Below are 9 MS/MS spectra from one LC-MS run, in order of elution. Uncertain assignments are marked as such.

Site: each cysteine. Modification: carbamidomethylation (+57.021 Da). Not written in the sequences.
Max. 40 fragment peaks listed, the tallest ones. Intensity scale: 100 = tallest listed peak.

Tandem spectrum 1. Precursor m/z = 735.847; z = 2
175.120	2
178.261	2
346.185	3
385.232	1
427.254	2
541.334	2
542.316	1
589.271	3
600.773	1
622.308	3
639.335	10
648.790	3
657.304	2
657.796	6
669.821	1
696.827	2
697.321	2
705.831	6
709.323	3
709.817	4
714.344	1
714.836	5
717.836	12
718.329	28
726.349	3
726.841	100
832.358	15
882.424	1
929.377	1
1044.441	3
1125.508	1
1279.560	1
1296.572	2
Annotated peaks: 175.12: y1, 346.19: y3, 589.27: y6, 832.36: y9, 1044.44: y11, 600.77: y12++, 427.25: b3, 639.34: b5, 882.42: b8, 1125.51: b11, 1296.57: b13, 648.79: b13++, 929.38: y10-H2O, 669.82: y13-H2O++, 622.31: b5-NH3, 726.84: p-H2O++
Putative peptide: NRRPN[+0.9840]GGEGGEGNR
Conf.: 0.85
Competing matches: something unlisted (confidence 0.15)
PTMs: deamidation on N5 | Calculated mass: 1469.6720 Da | From protein: ATP-dependent DNA helicase protein (mgpS, Q2K320) | Location: 940-953

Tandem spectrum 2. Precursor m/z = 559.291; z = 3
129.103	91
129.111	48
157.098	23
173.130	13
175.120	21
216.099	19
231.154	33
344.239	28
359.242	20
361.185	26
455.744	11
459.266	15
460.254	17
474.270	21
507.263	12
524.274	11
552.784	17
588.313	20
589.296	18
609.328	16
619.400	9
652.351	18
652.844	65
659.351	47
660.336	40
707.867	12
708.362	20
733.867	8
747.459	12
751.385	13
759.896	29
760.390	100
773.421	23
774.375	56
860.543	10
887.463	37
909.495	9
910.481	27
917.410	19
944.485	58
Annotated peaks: 175.12: y1, 359.24: y3, 474.27: y4, 589.30: y5, 660.34: y6, 773.42: y7, 910.48: y8, 455.74: y8++, 524.27: y9++, 552.78: y10++, 609.33: y11++, 652.84: y12++, 760.39: y14++, 507.26: y14+++, 157.10: b2, 751.39: b15++, 707.87: y13-H2O++, 708.36: y13-NH3++, 129.10: a2, 216.10: internal-SQ
Putative peptide: GVSQSLGHHIAN[+0.9840]DAIR
Conf.: 0.95
Competing matches: none
PTMs: deamidation on N12 | Calculated mass: 1674.8438 Da

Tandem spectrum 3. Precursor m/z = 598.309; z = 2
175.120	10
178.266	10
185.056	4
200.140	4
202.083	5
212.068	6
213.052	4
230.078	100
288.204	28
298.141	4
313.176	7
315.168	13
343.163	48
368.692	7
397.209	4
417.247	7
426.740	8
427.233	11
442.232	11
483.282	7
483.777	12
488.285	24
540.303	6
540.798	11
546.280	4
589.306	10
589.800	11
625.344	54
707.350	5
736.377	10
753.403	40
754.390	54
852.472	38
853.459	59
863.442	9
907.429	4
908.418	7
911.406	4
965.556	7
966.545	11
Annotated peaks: 175.12: y1, 288.20: y2, 417.25: y3, 488.29: y4, 625.34: y5, 313.18: y5++, 754.39: y6, 853.46: y7, 427.23: y7++, 966.55: y8, 483.78: y8++, 540.80: y9++, 230.08: b2, 343.16: b3, 442.23: b4, 908.42: b8, 736.38: y6-H2O, 368.69: y6-H2O++, 212.07: b2-H2O, 213.05: b2-NH3, 202.08: a2, 315.17: a3, 589.31: p-H2O++, 589.80: p-NH3++
Putative peptide: DNIVQ[+0.9840]HAELR
Conf.: 0.95
Competing matches: none
PTMs: deamidation on Q5 | Calculated mass: 1194.5993 Da

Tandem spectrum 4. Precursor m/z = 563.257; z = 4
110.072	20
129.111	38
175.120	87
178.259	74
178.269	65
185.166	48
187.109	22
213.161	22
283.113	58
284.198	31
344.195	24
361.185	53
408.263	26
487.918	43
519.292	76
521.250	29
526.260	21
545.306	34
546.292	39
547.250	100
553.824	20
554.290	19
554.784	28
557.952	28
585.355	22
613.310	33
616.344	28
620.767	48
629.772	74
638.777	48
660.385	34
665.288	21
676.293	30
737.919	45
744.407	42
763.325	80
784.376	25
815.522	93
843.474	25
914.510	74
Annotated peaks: 175.12: y1, 361.19: y3, 547.25: y5, 676.29: y6, 763.33: y7, 638.78: b11++, 629.77: b11-H2O++, 110.07: imm. H
Putative peptide: AMTAHEFHYSTPISEGEGER via the M+1 peak
Conf.: 0.90
Competing matches: none
PTMs: none | Calculated mass: 2247.9855 Da | From protein: Hydrogenobyrinate a,c-diamide synthase (cobB, Q2K7C6) | Location: 379-398

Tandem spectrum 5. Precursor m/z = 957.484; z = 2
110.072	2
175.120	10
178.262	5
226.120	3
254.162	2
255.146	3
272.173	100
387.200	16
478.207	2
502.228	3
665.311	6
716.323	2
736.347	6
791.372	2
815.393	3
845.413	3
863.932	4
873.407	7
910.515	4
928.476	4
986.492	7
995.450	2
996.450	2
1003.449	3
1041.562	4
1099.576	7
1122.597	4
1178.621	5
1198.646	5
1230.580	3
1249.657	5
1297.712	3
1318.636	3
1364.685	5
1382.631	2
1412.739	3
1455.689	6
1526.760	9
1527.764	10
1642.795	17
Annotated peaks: 175.12: y1, 272.17: y2, 387.20: y3, 502.23: y4, 791.37: y7, 1003.45: y9, 910.52: b9, 1122.60: b11, 1526.76: b15, 254.16: y2-H2O, 255.15: y2-NH3, 1527.76: b15 iso1
Putative peptide: VLIAAGNRDPDAFADDPR via the M+1 peak
Conf.: 0.60
Competing matches: VLIAAGNRDPDAFADPDR via the M+1 peak (confidence 0.15); something unlisted (confidence 0.25)

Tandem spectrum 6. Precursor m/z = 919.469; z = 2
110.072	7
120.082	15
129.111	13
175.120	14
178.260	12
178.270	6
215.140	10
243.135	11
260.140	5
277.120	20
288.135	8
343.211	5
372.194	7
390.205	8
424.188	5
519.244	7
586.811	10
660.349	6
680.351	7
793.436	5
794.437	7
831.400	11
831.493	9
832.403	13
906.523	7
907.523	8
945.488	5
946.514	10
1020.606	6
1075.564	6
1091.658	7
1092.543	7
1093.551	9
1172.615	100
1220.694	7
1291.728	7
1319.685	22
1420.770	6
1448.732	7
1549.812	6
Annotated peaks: 175.12: y1, 343.21: y3, 680.35: y6, 793.44: y7, 906.52: y8, 288.14: b2, 260.14: a2, 110.07: imm. H, 794.44: y7 iso1, 907.52: y8 iso1
Putative peptide: TWEEAEALLIAEHPAR via the M+2 peak
Conf.: 0.80
Competing matches: something unlisted (confidence 0.20)

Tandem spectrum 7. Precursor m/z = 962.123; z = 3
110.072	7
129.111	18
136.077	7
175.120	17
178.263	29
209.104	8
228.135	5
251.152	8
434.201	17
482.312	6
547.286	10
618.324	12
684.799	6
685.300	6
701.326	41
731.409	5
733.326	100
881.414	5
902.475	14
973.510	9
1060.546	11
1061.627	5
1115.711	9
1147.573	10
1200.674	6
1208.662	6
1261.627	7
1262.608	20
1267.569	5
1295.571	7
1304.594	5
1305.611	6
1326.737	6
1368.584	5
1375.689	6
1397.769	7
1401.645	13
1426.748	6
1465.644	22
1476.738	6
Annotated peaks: 175.12: y1, 881.41: y8, 1368.58: y12, 684.80: y12++, 1465.64: y13, 733.33: y13++, 1304.59: y12-CH4SO, 1401.65: y13-CH4SO, 701.33: y13-CH4SO++, 136.08: imm. Y, 685.30: y12++ iso1
Putative peptide: AESVANVLSDVYGIPPENM[+15.9949]ATQGYGER via the M+1 peak
Conf.: 0.60
Competing matches: something unlisted (confidence 0.40)

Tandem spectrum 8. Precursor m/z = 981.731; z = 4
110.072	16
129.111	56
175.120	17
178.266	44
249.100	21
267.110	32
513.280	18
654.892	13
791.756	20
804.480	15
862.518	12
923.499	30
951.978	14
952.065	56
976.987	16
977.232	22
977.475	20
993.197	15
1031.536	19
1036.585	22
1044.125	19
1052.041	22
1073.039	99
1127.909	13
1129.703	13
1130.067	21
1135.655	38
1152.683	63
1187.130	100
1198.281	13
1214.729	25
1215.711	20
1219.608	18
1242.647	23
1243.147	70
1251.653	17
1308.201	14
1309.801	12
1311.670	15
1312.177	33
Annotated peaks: 175.12: y1, 1073.04: y18++, 1243.15: y22++, 1311.67: y23++, 267.11: b2, 249.10: b2-H2O, 110.07: imm. H, 1312.18: y23++ iso1
Putative peptide: EHGM[+15.9949]ASAMN[+0.9840]GIALHGGLIPYSGGFLIFSDYCRPPIR via the M+2 peak
Conf.: 0.60
Competing matches: something unlisted (confidence 0.40)

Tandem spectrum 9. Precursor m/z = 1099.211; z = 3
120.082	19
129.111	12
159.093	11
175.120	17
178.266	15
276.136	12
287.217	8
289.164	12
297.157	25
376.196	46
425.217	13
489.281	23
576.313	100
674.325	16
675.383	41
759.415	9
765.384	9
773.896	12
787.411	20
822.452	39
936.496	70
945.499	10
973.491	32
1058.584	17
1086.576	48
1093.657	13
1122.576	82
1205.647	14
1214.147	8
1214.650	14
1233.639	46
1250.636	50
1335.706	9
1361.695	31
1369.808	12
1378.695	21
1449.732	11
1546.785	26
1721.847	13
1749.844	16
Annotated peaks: 175.12: y1, 289.16: y2, 376.20: y3, 489.28: y4, 576.31: y5, 675.38: y6, 822.45: y7, 936.50: y8, 1122.58: y9, 1250.64: y10, 1378.70: y11, 1449.73: y12, 1546.79: y13, 773.90: y13++, 674.33: b7, 787.41: b8, 973.49: b9, 1086.58: b10, 1233.64: b11, 1361.70: b12, 1749.84: b16, 765.38: y13-NH3++, 759.42: a8, 945.50: a9, 1058.58: a10, 1205.65: a11, 1721.85: a16, 276.14: internal-FQ, 297.16: internal-PAQ, 425.22: internal-PAQQ, 120.08: imm. F, 159.09: imm. W
Putative peptide: GTSTGNRIWLFQFN[-17.0265]GSPAQQWNFVSLSNR
Conf.: 0.70
Competing matches: something unlisted (confidence 0.30)

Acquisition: The sample was taken from Rhizobium etli CFN 42. Comparative proteomics of Rhizobium etli CFN42 grown free-living for 6 h in ammonium-succinate minimal medium versus bacteroids isolated from Phaseolus vulgaris nodules at 18 days post-inoculation. Protein profiles were used to identify condition-specific isoenzymes and to infer transcriptional regulatory networks for each state. Cells lysed in urea/CHAPS, reduced, alkylated with IAA, ethanol-precipitated, lysines chemically acetylated, trypsin-digested, SDC removed; nano-LC-MS/MS on Orbitrap, MaxQuant label-free identification. Proteins were digested with trypsin. Spectra were recorded on LTQ using HCD fragmentation.